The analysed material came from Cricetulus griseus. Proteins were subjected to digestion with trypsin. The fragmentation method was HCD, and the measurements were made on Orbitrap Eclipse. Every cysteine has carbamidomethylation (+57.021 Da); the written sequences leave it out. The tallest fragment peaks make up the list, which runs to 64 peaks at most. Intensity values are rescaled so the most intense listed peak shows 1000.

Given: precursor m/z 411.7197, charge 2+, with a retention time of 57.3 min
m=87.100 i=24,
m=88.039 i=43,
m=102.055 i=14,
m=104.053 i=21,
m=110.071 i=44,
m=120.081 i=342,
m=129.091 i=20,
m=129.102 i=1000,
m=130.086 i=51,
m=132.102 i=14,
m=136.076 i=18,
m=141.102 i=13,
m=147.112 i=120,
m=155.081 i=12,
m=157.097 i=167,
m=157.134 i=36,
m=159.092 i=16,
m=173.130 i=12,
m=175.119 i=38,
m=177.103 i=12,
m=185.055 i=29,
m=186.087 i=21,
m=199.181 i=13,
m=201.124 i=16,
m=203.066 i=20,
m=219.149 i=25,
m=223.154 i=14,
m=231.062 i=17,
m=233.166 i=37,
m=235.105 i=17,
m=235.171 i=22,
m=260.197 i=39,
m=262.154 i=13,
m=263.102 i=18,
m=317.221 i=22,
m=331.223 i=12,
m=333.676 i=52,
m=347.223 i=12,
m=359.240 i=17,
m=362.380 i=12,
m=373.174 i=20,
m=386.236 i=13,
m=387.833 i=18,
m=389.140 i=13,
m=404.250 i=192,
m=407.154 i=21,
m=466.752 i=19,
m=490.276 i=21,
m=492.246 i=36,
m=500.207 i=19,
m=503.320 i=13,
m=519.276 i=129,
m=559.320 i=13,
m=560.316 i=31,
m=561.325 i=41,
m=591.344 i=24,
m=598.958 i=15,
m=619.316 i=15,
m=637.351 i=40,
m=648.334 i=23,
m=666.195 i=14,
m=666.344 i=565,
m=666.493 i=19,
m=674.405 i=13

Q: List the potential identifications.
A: GVFDSGLK
Match confidence: secure

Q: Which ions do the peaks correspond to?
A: 88.039 [imm(D)] | 120.081 [imm(F)] | 129.102 [a2] | 130.086 [y1-NH3] | 147.112 [y1] | 157.097 [b2] | 185.055 [int DS-H2O] | 203.066 [int DS] | 235.105 [int FD-CO] | 260.197 [y2] | 263.102 [int FD] | 317.221 [y3] | 333.676 [y6++] | 373.174 [int DSGL] | 386.236 [y4-H2O] | 404.250 [y4] | 407.154 [int FDSG] | 519.276 [y5] | 648.334 [y6-H2O] | 666.344 [y6]

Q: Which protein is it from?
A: Succinate--CoA ligase [GDP-forming] subunit beta, mitochondrial (SUCLG2, A0A061I209), residues 141 to 148; number of other genes with the same peptide: 1.